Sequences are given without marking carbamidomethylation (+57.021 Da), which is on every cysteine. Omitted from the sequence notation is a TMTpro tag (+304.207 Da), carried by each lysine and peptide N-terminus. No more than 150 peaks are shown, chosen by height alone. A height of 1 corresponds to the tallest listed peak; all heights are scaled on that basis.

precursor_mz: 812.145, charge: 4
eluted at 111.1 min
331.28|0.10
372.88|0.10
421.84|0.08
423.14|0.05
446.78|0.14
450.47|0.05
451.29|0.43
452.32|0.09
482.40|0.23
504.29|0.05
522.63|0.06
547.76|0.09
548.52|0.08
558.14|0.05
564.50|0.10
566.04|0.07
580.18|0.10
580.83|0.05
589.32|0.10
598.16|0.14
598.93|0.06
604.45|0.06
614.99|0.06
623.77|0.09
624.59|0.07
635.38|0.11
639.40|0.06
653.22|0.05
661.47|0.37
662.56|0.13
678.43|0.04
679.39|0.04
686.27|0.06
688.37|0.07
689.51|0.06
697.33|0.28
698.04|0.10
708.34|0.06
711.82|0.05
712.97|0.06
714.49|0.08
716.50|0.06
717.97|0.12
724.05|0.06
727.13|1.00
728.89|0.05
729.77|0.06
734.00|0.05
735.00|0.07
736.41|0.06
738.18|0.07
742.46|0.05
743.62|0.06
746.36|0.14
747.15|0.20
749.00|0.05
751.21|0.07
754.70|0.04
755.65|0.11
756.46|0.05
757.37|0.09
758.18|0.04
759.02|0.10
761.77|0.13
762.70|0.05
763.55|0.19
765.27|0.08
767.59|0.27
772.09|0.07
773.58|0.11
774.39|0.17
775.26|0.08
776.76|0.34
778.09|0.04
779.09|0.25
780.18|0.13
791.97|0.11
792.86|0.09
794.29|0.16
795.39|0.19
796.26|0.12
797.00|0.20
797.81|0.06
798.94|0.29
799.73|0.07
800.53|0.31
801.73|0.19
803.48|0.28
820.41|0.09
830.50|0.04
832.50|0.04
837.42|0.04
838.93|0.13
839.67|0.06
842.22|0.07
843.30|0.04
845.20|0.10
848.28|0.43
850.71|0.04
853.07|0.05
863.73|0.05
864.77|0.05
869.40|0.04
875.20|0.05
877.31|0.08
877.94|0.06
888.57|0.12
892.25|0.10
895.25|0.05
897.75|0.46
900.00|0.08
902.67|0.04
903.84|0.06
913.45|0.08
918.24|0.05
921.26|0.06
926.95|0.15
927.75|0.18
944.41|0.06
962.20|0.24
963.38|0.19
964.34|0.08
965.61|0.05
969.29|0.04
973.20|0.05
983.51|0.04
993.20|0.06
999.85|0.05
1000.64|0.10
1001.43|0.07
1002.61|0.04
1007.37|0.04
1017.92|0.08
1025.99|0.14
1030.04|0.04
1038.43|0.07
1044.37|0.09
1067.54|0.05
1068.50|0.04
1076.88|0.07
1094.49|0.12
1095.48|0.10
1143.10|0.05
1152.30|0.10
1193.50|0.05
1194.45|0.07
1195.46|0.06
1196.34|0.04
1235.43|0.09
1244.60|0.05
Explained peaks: y1 +K 451.29 | y2 +I 564.50 | y3 +P 661.47 | y4++ +T[Phospho] 421.84 | y12++ 848.28 | y13++ +V 897.75 | y14++ +E 962.20 | y15++ +Q 1025.99 | b2 +AQ 504.29 | b3 +M 635.38 | b4 +Q 763.55 | b5 +E 892.25 | b7 +AM 1094.49 | b10++ +TQE 727.13 | b11++ +V 776.76 | b14++ +SDV 926.95 | b15++ +F 1000.64 | b18++ +SDT 1152.30 | y11-H3PO4++ 755.65 | b4-NH3 746.36 | y6 or b16++ 1044.37 | y1 isotope 452.32 | y3 isotope 662.56 | b7 isotope 1095.48
Suggested sequence: AQMQEAMTQEVSDVFSDTTT[Phospho]PIK
Est. probability: 0.90
PTMs: phosphorylation on T20 | Theoretical neutral mass: 3244.5530 Da | Organism: Mus musculus | Observed mass: 3244.551 Da

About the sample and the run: The sample was prepared from Mus musculus. The study asks which genetic factors drive protein phosphorylation across genetically diverse mice. Heart, kidney and liver from one male and one female mouse of each of 58 Collaborative Cross strains were profiled for proteins, phosphopeptides and transcripts. Phosphorylation QTL were mapped and mediation analysis identified kinases and other regulators. Each run is a TMT multiplex of many mice. Sample conditions: strain: Collaborative Cross strains (mixed in multiplex); material: kidney; treatment: fasted 6 hours; extract: Fe-NTA phosphopeptide enrichment; multiplexed samples: male and female mice of 58 Collaborative Cross strains plus pooled reference. Proteins were cut into peptides with trypsin. Acquired with CID fragmentation. Fragments were measured at unit resolution, so match them within 0.5 m/z.